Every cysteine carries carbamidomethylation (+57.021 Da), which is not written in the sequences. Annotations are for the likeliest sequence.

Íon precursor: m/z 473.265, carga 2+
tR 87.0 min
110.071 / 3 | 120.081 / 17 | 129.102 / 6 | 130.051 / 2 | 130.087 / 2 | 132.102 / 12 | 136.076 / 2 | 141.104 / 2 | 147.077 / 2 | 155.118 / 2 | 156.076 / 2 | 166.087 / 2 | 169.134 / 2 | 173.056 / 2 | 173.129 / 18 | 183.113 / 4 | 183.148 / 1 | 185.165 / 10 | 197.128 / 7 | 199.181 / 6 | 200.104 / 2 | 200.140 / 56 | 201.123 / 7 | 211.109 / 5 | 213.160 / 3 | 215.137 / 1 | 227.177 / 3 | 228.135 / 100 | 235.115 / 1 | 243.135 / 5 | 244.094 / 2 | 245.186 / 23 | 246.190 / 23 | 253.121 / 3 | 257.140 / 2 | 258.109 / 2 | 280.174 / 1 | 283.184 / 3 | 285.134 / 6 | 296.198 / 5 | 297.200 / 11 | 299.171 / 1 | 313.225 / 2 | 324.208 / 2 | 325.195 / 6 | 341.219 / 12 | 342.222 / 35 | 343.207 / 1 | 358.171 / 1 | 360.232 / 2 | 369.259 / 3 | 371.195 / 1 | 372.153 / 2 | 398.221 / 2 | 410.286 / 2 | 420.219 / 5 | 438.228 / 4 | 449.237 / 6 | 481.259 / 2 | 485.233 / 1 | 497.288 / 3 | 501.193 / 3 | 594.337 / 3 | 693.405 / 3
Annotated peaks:
- 253.121: y2 +FS
- 449.237: y4 +PV
- 213.160: b2 +VI
- 360.232: b3 +F
- 497.288: b4 +H
- 594.337: b5 +P
- 693.405: b6 +V
- 342.222: b3-H2O
- 185.165: a2
- 110.071: immonium H
- 120.081: immonium F
Sequence: VIFHPVFS - 90%
PTMs: none; Chemical formula: C48H68N10O10; Calculated monoisotopic mass: 944.5120 Da; Explained intensity: 19%; Order not shown by the fragments: V1-I2, F7-S8

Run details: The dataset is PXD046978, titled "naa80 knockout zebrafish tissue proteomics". Organism: Danio rerio. Protease: trypsin. Instrument: Orbitrap Exploris 480, HCD.